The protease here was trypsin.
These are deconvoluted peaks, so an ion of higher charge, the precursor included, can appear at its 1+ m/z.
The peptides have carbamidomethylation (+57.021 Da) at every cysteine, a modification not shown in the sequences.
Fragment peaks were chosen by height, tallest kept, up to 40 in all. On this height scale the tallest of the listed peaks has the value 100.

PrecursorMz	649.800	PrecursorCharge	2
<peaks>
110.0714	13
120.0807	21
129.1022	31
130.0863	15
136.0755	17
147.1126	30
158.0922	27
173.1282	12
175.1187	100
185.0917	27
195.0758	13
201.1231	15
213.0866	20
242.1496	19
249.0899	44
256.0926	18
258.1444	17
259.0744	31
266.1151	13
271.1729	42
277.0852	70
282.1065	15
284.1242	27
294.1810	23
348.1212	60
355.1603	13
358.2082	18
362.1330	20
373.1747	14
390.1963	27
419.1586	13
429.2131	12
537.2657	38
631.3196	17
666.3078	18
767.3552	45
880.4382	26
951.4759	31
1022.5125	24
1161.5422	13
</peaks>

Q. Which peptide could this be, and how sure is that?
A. M(ox)EAALTEFNEK (99%)

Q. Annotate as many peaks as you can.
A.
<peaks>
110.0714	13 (unassigned)
120.0807	21 (imm F)
129.1022	31 (y1-H2O)
130.0863	15 (y1-NH3)
136.0755	17 (unassigned)
147.1126	30 (y1)
158.0922	27 (unassigned)
173.1282	12 (unassigned)
175.1187	100 (unassigned)
185.0917	27 (unassigned)
195.0758	13 (unassigned)
201.1231	15 (unassigned)
213.0866	20 (b2-CH4SO)
242.1496	19 (unassigned)
249.0899	44 (a2)
256.0926	18 (unassigned)
258.1444	17 (y2-H2O)
259.0744	31 (b2-H2O)
266.1151	13 (unassigned)
271.1729	42 (unassigned)
277.0852	70 (b2)
282.1065	15 (unassigned)
284.1242	27 (b3-CH4SO)
294.1810	23 (unassigned)
348.1212	60 (b3)
355.1603	13 (b4-CH4SO)
358.2082	18 (unassigned)
362.1330	20 (unassigned)
373.1747	14 (y3-NH3)
390.1963	27 (y3)
419.1586	13 (b4)
429.2131	12 (unassigned)
537.2657	38 (y4)
631.3196	17 (unassigned)
666.3078	18 (y5)
767.3552	45 (y6)
880.4382	26 (y7)
951.4759	31 (y8)
1022.5125	24 (y9)
1161.5422	13 (unassigned)
</peaks>

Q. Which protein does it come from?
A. SFRICE000704.2 (SFRICE000704.2, A0A2H1VTL7, Spodoptera frugiperda), residues 140 to 150 (not unique: other genes encoding it, 2).

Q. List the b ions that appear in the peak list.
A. b2, b3 and b4.

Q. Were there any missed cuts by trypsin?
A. Zero missed sites.